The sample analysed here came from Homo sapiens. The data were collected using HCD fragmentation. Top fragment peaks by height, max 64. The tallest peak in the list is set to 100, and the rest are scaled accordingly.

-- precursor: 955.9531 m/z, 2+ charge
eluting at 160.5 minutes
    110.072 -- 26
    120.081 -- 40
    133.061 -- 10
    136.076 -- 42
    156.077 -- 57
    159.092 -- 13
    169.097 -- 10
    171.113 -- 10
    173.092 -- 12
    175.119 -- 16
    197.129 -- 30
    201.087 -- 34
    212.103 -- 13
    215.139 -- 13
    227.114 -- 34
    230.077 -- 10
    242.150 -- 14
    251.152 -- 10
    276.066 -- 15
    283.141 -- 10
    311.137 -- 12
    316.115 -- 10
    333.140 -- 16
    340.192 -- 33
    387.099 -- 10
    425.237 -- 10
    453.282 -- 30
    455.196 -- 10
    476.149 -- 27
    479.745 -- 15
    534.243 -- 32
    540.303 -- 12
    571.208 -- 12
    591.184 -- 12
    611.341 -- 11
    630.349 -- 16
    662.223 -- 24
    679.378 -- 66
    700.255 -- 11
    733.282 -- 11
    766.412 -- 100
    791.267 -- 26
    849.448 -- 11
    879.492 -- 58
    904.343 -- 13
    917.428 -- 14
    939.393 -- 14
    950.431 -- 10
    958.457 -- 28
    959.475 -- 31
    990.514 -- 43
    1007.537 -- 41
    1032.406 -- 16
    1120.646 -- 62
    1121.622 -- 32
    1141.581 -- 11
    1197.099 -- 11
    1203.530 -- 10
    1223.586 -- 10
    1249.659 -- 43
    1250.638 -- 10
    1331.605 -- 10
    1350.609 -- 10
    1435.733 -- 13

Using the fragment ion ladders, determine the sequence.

The precursor, m/z 955.9531 with charge state 2+, has neutral mass 1909.892 Da.

Stepping through the y ions from the C-terminus, beginning from water plus a proton (19.018):
y1 156.077: +137.059 = H
y2 227.114: +71.037 = A
y3 340.192: +113.078 = L/I
y4 453.282: +113.090 = L/I
y6 679.378: +226.096 = a gap consistent with E + P
y7 766.412: +87.034 = S
y8 879.492: +113.080 = L/I
y9 1007.537: +128.045 = Q
y11 1249.659: +242.122 = a gap consistent with E + L/I, or K + N
y12 1435.733: +186.074 = W
Mass difference, last y ion to MH+: 475.17 = an open gap

b ladder from the N-terminus, baseline proton = 1.007:
b2 201.087: +200.080 = a gap consistent with A + E
b3 316.115: +115.028 = D
b4 476.149: +160.034 = C(+57.02)
b5 662.223: +186.074 = W
b6 791.267: +129.044 = E
b7 904.343: +113.076 = L/I
b8 1032.406: +128.063 = Q

Reading, N- to C-terminus: <200.080>DC(+57.02)WELQLS<226.096>LLAH (unresolved stretches are given as masses). Any L could be I.

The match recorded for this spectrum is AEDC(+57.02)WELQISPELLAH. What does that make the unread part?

Gap 200.080 -> AE (200.080)
Gap 226.096 -> PE (226.095)
Its calculated mass is 1909.888 Da, and the precursor gives 1909.892.

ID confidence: confident, 99%
Annotation: y1 (156.077) | y2 (227.114) | y3 (340.192) | y4 (453.282) | y6 (679.378) | y7 (766.412) | y8 (879.492) | y9 (1007.537) | y10 (1120.646) | y11 (1249.659) | y12 (1435.733) | b2 (201.087) | b3 (316.115) | b4 (476.149) | b5 (662.223) | b6 (791.267) | b7 (904.343) | b8 (1032.406) | y9-NH3 (990.514) | a2 (173.092) | internal LQ (242.150) | internal DC(+57.02) (276.066) | internal EDC(+57.02)W (591.184) | immonium H (110.072) | immonium W (159.092)